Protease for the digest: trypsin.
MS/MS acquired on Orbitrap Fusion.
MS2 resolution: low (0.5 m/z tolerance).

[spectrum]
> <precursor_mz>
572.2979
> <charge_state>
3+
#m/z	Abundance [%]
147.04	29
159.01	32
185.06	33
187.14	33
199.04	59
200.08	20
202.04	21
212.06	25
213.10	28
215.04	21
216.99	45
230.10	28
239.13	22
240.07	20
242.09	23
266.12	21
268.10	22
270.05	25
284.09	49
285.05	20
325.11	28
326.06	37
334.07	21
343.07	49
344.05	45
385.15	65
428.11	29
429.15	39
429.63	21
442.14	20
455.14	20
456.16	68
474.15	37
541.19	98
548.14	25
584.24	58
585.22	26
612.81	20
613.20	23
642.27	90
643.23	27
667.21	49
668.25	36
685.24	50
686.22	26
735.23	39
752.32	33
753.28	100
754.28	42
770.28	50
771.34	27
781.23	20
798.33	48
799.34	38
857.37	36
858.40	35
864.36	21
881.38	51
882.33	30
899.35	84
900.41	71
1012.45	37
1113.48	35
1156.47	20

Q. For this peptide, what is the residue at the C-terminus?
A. K (lysine).

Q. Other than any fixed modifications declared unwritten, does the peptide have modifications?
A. No, there is none to report.

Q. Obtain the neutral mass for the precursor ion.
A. Evaluating 3 × (m/z − 1.00728) gives 1713.872 Da.

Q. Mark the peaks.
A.
147.04,y1
284.09,y2
385.15,y3
541.19,y5
642.27,y6
770.28,y7
899.35,y8
1012.45,y9
1113.48,y10
230.10,b2
474.15,b4
266.12,y2-H2O
212.06,b2-H2O
213.10,b2-NH3
343.07,b3-H2O
456.16,b4-H2O
584.24,b5-H2O
685.24,b6-H2O
1156.47,b10-H2O
202.04,a2
643.23,y6 isotope
771.34,y7 isotope

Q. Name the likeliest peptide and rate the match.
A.
  QTMIQTLEQTGVTHK - high, 99%

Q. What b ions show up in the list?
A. b2 and b4.